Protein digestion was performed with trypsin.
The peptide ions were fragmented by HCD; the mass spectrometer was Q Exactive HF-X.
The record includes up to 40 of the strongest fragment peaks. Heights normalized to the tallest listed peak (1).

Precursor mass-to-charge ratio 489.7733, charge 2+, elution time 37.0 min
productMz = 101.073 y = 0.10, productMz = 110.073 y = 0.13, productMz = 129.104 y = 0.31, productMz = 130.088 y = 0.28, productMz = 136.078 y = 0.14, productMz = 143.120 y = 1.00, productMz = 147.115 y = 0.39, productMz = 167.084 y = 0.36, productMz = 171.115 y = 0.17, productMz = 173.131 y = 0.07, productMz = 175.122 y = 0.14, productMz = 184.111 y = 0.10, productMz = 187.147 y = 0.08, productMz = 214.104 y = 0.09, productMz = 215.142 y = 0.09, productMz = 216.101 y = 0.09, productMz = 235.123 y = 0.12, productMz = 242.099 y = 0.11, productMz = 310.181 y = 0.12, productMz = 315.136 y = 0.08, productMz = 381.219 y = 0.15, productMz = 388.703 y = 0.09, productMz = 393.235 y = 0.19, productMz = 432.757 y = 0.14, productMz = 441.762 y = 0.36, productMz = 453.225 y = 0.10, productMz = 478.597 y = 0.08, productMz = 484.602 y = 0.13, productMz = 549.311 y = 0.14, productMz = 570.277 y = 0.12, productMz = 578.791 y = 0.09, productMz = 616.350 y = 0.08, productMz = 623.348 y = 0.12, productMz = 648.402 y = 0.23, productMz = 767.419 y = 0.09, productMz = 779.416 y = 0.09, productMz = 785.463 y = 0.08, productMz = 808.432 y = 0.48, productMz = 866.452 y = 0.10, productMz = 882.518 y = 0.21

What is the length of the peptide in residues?
The peptide is 9 residues long.

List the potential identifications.
GIGQEIAYK
Estimated probability: 99%
Close rivals: n/a

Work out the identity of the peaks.
| m/z | ion |
|---|---|
| 147.115 | y1 +K |
| 310.181 | y2 +Y |
| 381.219 | y3 +A |
| 623.348 | y5 +EI |
| 808.432 | y7 +GQ |
| 171.115 | b2 +GI |
| 129.104 | y1-H2O |
| 130.088 | y1-NH3 |
| 143.120 | a2 |
| 315.136 | internal GQE |
| 101.073 | immonium Q |
| 136.078 | immonium Y |

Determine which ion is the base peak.
The peak at m/z 143.120 is a2: the first 2 residues (GI), charge 1+, minus CO.

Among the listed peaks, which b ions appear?
b2.